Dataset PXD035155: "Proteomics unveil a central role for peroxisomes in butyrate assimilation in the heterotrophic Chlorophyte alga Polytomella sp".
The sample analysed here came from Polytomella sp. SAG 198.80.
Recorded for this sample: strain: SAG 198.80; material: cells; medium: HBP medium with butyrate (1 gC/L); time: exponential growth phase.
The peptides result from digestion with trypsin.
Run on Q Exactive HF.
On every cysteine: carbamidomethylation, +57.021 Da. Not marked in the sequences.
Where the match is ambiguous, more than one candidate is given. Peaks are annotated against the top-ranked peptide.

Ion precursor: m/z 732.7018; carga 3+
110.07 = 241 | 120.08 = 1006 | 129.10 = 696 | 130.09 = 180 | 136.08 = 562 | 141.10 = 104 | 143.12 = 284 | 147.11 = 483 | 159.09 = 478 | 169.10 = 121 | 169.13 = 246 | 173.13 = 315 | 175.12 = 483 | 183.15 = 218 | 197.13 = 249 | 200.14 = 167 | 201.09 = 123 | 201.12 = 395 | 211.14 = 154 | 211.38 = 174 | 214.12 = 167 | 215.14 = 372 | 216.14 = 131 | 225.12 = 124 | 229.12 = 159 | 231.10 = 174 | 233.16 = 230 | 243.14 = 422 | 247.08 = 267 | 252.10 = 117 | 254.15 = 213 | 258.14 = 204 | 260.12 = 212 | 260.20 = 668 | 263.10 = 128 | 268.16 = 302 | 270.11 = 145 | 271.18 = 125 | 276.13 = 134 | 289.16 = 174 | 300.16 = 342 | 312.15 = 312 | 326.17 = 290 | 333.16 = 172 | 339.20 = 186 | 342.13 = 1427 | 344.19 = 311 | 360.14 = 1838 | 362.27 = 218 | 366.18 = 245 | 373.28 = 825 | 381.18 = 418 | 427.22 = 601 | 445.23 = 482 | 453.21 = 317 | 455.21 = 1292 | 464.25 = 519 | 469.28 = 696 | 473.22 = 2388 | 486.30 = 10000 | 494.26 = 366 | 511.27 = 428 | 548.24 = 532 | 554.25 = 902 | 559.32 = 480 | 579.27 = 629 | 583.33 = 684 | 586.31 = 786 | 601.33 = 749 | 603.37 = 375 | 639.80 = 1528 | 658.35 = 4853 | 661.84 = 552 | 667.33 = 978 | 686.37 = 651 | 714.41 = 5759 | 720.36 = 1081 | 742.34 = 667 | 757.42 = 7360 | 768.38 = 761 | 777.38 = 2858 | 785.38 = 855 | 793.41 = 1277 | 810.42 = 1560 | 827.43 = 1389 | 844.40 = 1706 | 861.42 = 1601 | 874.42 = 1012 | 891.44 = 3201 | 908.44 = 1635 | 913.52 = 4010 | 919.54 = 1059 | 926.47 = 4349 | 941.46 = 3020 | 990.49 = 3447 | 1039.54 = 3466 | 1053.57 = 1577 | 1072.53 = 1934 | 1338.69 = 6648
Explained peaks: 147.11 is y1 +K, 381.18 is y3 +M[+15.9949]S, 494.26 is y4 +I, 312.15 is y5^2+ +E, 720.36 is y6 +P, 777.38 is y7 +G, 891.44 is y8 +N, 990.49 is y9 +V, 861.42 is b9, 129.10 is y1-H2O, 130.09 is y1-NH3, 216.14 is y2-H2O, 827.43 is y8-CH4SO, 1072.53 is y10-NH3, 586.31 is y11-NH3^2+, 844.40 is b9-NH3, 143.12 is a2, 120.08 is imm(F)
Possible sequences:
1. AVANETGAFFVVVNGPEIM[+15.9949]SK - high
Molecular formula: C98H154N24O31S
Precursor error: -4.4 ppm
Intensity explained: 20%
Protein match: Cell division cycle protein 48 (PPAR00522_LOCUS7391, A0A6U0V8L6)
Stretches of unproven order: A1-F9, F10-V12, M19-S20